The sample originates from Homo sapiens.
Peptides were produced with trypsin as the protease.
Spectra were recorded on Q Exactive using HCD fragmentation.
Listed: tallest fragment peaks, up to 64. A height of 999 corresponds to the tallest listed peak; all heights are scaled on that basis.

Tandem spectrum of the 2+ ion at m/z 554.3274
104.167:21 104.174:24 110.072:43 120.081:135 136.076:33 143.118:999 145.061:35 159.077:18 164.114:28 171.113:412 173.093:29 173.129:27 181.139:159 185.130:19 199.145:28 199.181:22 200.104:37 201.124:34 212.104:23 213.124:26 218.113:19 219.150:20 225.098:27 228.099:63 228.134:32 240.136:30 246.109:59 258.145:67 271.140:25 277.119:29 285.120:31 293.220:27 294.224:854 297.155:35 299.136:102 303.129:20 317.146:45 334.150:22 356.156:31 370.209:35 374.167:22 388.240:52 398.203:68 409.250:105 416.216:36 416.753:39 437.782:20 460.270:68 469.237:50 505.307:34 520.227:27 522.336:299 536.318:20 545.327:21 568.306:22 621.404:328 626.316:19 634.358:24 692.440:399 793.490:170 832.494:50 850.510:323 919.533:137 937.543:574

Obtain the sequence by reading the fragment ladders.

Precursor m/z 554.3274 at 2+ works out to 1106.640 Da neutral mass.

From a start of water plus a proton (19.018), the y ions read from the C-terminal end:
y1 181.139: +162.121 = R(+6.02)
y2 294.224: +113.085 = L/I
y3 409.250: +115.026 = D
y4 522.336: +113.086 = L/I
y5 621.404: +99.068 = V
y6 692.440: +71.036 = A
y7 793.490: +101.050 = T
y8 850.510: +57.020 = G
y9 937.543: +87.033 = S
End of the y ladder to MH+: 170.10 = a gap that may be A + V, or G + L/I (this step gives no order)

b ladder as read from the N-terminus, with a proton (1.007) as the base:
b2 171.113: +170.106 = a gap that may be A + V, or G + L/I (this step gives no order)
b3 258.145: +87.032 = S
b5 416.216: +158.071 = a gap that may be A + S, or G + T (this step gives no order)

These steps get as far as (170.106 Da)SGTAVLDLR(+6.02), leaving the gaps open. Each L may be isoleucine.

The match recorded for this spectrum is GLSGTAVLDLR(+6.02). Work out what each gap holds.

- GL: calculated 170.106, observed 170.106
The whole peptide comes to 1106.639 Da, against 1106.640 measured.

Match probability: 0.99
Ions assigned: a2 = 143.118 | internal-SG = 145.061 | internal-GT = 159.077 | y1-NH3 = 164.114 | b2 = 171.113 | internal-TA = 173.093 | internal-LS-CO = 173.129 | y1 = 181.139 | internal-LS = 201.124 | internal-SGT-H2O = 228.099 | b3-H2O = 240.136 | internal-SGT = 246.109 | b3 = 258.145 | y2 = 294.224 | b4-H2O = 297.155 | internal-SGTA = 317.146 | y7-H2O^2 = 388.240 | b5-H2O = 398.203 | y3 = 409.250 | b5 = 416.216 | y8-H2O^2 = 416.753 | y9-H2O^2 = 460.270 | b6-H2O = 469.237 | y4-NH3 = 505.307 | y4 = 522.336 | prec-H2O^2 = 545.327 | b7-H2O = 568.306 | y5 = 621.404 | y6 = 692.440 | y7 = 793.490 | y8-H2O = 832.494 | y8 = 850.510 | y9-H2O = 919.533 | y9 = 937.543